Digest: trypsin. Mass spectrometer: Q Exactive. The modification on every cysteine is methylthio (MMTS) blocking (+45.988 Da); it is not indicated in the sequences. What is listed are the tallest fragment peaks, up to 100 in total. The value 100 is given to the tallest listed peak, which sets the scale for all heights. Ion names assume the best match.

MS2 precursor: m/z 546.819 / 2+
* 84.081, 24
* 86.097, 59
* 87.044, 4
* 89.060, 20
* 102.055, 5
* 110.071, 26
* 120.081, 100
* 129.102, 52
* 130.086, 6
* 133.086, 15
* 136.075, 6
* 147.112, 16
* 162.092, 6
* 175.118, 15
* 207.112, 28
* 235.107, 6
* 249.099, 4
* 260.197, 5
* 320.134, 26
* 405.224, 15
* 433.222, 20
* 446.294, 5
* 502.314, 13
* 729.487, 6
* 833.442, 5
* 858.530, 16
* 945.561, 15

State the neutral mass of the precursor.
Neutral mass: 1091.623 Da; formula: (m/z − 1.00728) × 2.

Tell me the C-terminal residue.
K (lysine).

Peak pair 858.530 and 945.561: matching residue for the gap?
Measured gap 87.031 versus residue mass 87.032: a match to serine (S).

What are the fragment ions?
147.112  y1 +K
260.197  y2 +I
446.294  y4 +SV
729.487  y7 +GLL
858.530  y8 +E
945.561  y9 +S
235.107  b2 +FS
833.442  b8
129.102  y1-H2O
130.086  y1-NH3
207.112  a2
84.081  K-NH3 immonium
86.097  L/I immonium
102.055  E immonium
120.081  F immonium

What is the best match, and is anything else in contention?
FSEGLLSVIK, probability 0.99